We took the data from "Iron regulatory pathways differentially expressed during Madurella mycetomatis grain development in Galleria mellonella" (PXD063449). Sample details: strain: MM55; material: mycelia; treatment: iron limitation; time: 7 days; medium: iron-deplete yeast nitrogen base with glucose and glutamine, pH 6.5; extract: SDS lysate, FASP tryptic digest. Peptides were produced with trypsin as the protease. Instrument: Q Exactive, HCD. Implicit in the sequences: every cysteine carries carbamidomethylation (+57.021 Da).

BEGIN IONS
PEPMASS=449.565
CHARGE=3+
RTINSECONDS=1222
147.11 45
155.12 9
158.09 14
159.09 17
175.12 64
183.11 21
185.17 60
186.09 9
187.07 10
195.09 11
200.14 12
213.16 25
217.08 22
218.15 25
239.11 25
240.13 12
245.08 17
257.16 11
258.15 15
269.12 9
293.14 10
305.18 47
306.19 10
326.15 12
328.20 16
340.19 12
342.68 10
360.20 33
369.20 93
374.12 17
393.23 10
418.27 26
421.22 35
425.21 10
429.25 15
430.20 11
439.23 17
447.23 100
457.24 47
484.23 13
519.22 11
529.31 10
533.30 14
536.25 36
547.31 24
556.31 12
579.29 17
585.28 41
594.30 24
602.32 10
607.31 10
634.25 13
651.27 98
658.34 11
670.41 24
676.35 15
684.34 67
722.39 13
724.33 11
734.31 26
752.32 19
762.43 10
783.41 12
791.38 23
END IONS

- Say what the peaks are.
  147.11: y1+; 183.11: b2-NH3+; 200.14: b2+; 218.15: y2+; 305.18: y3+; 328.20: b4+; 374.12: internal DEE; 418.27: y4+; 429.25: a5+; 439.23: b5-H2O+; 457.24: b5+; 547.31: y5+; 556.31: b6+; 658.34: y6-H2O+; 676.35: y6+; 791.38: y7+

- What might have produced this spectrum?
  KAAGEVDEELSAK
Confidence: 98%
Likely interfering peptide: RTYDDTFSGQR (3+, m/z 449.21): 175.12: y1+; 360.20: y3+; 421.22: b3+; 447.23: y4+; 536.25: b4+; 594.30: y5+; 651.27: b5+; 752.32: b6+